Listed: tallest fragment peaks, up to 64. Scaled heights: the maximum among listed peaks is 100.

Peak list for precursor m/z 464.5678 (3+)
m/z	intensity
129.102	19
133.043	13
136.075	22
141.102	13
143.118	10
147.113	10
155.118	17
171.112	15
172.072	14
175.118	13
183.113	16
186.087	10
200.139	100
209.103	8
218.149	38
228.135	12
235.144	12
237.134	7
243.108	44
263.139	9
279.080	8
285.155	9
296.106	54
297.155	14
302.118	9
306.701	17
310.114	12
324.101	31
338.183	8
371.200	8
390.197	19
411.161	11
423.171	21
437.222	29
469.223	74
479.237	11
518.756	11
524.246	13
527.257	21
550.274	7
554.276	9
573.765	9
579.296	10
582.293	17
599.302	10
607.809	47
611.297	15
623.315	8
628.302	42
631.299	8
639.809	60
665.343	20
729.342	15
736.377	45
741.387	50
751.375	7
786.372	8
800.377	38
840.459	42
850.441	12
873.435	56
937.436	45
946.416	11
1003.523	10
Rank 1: LGNAVHAM[+15.9949]IMYR (0.65); alternatively LGNAVHAMIM[+15.9949]YR (0.35)
Species: Mus musculus
Precursor neutral mass: 1390.682 Da
Explained peaks (top candidate): 136.075: immonium Y | 143.118: a2 | 171.112: b2 | 175.118: y1 | 243.108: int GNA | 285.155: b3 | 338.183: y2 | 469.223: y3 | 518.756: y8++ | 554.276: y9++ | 579.296: y10-CH4SO++ | 607.809: y11-CH4SO++ | 611.297: y10++ | 631.299: y11-NH3++ | 639.809: y11++ | 665.343: y5-CH4SO | 729.342: y5 | 736.377: y6-CH4SO | 800.377: y6 | 873.435: y7-CH4SO | 937.436: y7
Another precursor seems to contribute: NIC[+57.0215]YVITHGDAK, charge 3, m/z 464.23; its peaks: 147.113: y1 | 218.149: y2 | 228.135: b2 | 390.197: y4 | 527.257: y5 | 628.302: y6 | 741.387: y7 | 840.459: y8 | 1003.523: y9

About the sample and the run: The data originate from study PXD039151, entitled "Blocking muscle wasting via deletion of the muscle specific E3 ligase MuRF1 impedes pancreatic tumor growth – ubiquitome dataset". The sample comes from Mus musculus. The study asks whether the muscle-specific E3 ubiquitin ligase MuRF1 is required for muscle wasting caused by pancreatic cancer. Wild-type and MuRF1 knockout mice received orthotopic KPC pancreatic tumor cells or saline (sham), and tibialis anterior muscles were collected over tumor progression. This dataset covers the ubiquitinome, measured on pooled muscle samples per group. Conditions of this sample: material: tibialis anterior muscle (pooled); extract: diGly (K-ε-GG) ubiquitin remnant peptide enrichment. Digestion of the proteins employed trypsin. The mass spectrometer used was Orbitrap Fusion Lumos, with HCD as the fragmentation method.